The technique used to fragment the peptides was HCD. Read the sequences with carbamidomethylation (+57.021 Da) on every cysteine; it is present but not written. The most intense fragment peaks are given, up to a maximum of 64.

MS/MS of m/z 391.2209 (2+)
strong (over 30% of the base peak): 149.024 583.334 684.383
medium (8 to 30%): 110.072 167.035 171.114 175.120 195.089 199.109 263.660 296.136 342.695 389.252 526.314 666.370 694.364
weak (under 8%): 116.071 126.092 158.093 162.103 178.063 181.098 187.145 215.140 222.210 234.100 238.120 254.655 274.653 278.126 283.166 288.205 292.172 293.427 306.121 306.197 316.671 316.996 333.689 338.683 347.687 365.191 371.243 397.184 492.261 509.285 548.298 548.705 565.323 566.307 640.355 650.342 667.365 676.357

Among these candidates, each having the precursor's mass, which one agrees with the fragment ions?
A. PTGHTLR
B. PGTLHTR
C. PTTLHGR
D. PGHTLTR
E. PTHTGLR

It is A, PTGHTLR.

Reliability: high, 99%
Peaks accounted for: 110.07 is imm. H, 158.09 is y1-17, 171.11 is a2, 175.12 is y1, 181.10 is b2-18, 187.15 is internal TL-28, 195.09 is internal GH, 199.11 is b2, 215.14 is internal TL, 238.12 is b3-18, 254.66 is y4-18^2+, 263.66 is y4^2+, 278.13 is internal TGH-18, 283.17 is y5-18^2+, 288.21 is y2, 292.17 is y5^2+, 296.14 is internal TGH, 333.69 is y6-18^2+, 342.70 is y6^2+, 371.24 is y3-18, 389.25 is y3, 397.18 is internal TGHT, 509.29 is y4-17, 526.31 is y4, 565.32 is y5-18, 566.31 is y5-17, 583.33 is y5, 666.37 is y6-18, 684.38 is y6